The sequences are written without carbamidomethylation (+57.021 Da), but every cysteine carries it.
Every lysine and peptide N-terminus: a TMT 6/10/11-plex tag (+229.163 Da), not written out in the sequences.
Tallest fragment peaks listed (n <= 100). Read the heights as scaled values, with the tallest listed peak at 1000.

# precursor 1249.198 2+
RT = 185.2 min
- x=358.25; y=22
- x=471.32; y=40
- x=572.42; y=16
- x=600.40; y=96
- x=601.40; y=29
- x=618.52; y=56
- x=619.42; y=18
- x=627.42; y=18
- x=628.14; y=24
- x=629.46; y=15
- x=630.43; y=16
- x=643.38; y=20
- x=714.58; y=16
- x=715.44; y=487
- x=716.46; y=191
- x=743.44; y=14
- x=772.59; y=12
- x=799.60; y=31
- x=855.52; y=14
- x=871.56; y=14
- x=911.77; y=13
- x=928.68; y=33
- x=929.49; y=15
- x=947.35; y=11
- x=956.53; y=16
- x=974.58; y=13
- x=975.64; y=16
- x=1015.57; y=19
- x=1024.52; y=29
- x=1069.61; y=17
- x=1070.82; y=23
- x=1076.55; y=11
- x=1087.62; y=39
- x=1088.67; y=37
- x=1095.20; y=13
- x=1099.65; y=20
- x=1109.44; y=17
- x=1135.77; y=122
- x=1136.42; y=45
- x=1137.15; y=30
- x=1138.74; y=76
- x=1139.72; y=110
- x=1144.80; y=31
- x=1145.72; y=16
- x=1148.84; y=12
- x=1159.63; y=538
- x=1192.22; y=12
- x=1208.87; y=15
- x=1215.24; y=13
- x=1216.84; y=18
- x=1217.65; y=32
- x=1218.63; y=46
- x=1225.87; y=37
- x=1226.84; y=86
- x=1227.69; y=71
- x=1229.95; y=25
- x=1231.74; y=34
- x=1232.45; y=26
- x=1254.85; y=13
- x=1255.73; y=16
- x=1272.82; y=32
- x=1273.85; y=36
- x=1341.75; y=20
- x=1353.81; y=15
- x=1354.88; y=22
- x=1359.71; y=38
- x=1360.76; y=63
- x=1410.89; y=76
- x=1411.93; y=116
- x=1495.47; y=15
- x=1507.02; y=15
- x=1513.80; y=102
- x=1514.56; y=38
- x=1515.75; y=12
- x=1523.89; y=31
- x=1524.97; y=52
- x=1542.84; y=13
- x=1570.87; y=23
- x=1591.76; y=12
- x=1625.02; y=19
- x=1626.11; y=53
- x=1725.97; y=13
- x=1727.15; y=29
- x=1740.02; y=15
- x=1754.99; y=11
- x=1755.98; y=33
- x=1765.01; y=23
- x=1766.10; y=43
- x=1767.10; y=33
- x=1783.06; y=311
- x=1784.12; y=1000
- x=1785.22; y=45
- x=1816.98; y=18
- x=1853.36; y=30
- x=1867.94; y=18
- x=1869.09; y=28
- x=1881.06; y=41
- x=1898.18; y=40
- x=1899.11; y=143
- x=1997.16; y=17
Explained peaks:
- 630.43: y5
- 871.56: y7
- 928.68: y8
- 1138.74: y10
- 1225.87: y11
- 1410.89: y13
- 1523.89: y14
- 1783.06: y17
- 1898.18: y18
- 358.25: b1
- 471.32: b2
- 600.40: b3
- 715.44: b4
- 1087.62: b8
- 1272.82: b10
- 1359.71: b11
- 1754.99: b15
- 1765.01: y17-H2O
- 1766.10: y17-NH3
- 1881.06: y18-NH3
- 601.40: b3 M+1
- 716.46: b4 M+1
- 929.49: y8 M+1
- 1767.10: y17-NH3 M+1
Rank 1: QLEN(deam)GTTLGQSPLGQIQLTIR - very strong, 99%
Mods: deamidation on N4
Chemical formula: C105[13C]4H186N29[15N]O36
Calculated mass: 2496.3751 Da
Share of listed intensity explained: 32%
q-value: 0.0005
From protein: Extended synaptotagmin-2 (ESYT2, A0FGR8)
Position in protein: 775-795
Taxon: Homo sapiens
Observed mass: 2496.381 Da
Residues the ladder does not order: G5-T7, G9-Q10, P12-L13, Q17-R21

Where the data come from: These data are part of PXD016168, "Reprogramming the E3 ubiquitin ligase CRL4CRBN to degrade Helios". The sample is from Homo sapiens. The sample: run type: fraction series; strain: Jurkat; material: cells; health: T-cell acute lymphoblastic leukemia cell line; time: 4 hours; tmt channels: vehicle (DMSO) x3, ALV1 1 µM, ALV2 1 µM; fraction: 16. The enzyme used for digestion was trypsin. Data were collected with CID fragmentation on Orbitrap Fusion Lumos. Expect fragment mass errors of up to 0.5 m/z.